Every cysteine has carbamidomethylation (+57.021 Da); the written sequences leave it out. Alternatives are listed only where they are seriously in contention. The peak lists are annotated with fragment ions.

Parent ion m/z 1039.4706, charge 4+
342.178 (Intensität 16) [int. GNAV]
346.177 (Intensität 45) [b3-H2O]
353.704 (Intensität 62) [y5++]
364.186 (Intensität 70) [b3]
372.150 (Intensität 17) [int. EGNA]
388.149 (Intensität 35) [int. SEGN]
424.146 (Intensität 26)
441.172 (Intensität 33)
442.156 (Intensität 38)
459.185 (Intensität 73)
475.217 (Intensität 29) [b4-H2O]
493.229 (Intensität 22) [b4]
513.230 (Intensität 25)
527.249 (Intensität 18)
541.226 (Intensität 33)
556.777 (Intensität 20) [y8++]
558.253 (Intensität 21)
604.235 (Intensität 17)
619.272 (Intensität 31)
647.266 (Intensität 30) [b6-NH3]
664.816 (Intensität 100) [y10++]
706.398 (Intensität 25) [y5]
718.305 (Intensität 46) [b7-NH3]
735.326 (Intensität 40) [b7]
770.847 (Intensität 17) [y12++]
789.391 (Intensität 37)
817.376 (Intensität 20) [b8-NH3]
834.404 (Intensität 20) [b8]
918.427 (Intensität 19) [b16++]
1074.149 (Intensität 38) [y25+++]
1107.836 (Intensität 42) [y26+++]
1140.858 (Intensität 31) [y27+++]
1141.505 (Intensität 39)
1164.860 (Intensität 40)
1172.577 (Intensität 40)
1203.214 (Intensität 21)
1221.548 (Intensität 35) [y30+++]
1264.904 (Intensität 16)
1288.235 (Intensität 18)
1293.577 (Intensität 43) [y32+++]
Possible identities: {"YISEGNAVTPNEEFRQGVWCYNPDSEQYDRFVER": "90%"}
Modifications: only the fixed ones | Chemical formula: C182H260N50O61S | Calculated mass: 4153.8501 Da | Mass error: +0.8 ppm | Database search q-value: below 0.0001 | Protein: Uncharacterized protein (LtaPh_3028000, A0A640KTM2) | Organism: Leishmania tarentolae | Observed mass: 4153.853 Da

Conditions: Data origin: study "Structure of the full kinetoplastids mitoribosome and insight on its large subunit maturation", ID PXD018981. The study covers Leishmania tarentolae and Trypanosoma cruzi cruzi. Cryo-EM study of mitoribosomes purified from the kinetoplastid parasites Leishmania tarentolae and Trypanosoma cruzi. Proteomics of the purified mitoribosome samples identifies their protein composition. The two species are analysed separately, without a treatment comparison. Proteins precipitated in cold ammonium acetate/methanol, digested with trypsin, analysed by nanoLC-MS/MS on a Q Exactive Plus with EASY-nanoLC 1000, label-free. Enzymatic digestion was performed using trypsin. How were the ions fragmented? By HCD.